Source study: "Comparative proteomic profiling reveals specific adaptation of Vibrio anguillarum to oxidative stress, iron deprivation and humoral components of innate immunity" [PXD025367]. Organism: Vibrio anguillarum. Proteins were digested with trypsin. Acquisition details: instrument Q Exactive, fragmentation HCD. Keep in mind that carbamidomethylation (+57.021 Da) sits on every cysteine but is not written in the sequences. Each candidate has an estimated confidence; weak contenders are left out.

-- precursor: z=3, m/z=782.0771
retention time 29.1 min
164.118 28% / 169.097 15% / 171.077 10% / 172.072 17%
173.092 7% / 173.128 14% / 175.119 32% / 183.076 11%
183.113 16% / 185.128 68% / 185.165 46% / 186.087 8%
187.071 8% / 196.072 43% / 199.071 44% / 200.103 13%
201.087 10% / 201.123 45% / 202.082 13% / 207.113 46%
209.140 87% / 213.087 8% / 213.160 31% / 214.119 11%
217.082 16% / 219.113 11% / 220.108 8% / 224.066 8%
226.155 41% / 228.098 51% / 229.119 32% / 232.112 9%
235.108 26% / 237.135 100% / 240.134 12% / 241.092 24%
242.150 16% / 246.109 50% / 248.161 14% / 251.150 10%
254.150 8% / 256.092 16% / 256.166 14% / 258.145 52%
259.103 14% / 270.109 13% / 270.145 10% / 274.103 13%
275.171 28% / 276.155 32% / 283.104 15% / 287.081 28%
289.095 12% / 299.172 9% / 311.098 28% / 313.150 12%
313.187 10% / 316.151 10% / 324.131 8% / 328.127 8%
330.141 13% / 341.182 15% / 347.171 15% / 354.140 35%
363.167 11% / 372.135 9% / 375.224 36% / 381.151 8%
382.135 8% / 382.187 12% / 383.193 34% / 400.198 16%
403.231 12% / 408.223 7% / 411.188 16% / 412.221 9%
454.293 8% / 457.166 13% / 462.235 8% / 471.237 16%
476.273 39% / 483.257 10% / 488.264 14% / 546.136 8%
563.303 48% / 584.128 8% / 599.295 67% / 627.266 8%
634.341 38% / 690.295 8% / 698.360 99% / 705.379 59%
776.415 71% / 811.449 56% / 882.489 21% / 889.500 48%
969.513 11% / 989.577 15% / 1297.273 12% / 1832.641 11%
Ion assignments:
209.140: a2+
214.119: internal-AAA
237.135: b2+
241.092: internal-SNG-H2O
256.092: internal-GSE-H2O
256.166: internal-IAA
258.145: y2-H2O+
259.103: internal-SNG
274.103: internal-GSE
276.155: y2+
299.172: internal-AQV
316.151: internal-SEV
330.141: internal-ASNG
363.167: internal-YAQ
375.224: y3+
382.187: b3-H2O+
400.198: b3+
462.235: internal-VYAQ
471.237: b4+
476.273: y4+
563.303: y5+
599.295: b5+
634.341: y6+
698.360: b6+
705.379: y7+
776.415: y8+
811.449: b7+
882.489: b8+
889.500: y9+
969.513: b9+
Proposed peptide: HVYAQVIASNGSEVIAAASTVEK
Posterior probability: 99%
Modified residues: none; Precursor mass error: +1.0 ppm; Explained intensity: 45%; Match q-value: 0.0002; Protein match: Large ribosomal subunit protein uL18 (rplR, A0A191W6I2); Location: 34-56; Taxon: Vibrio anguillarum; Precursor neutral mass: 2343.209 Da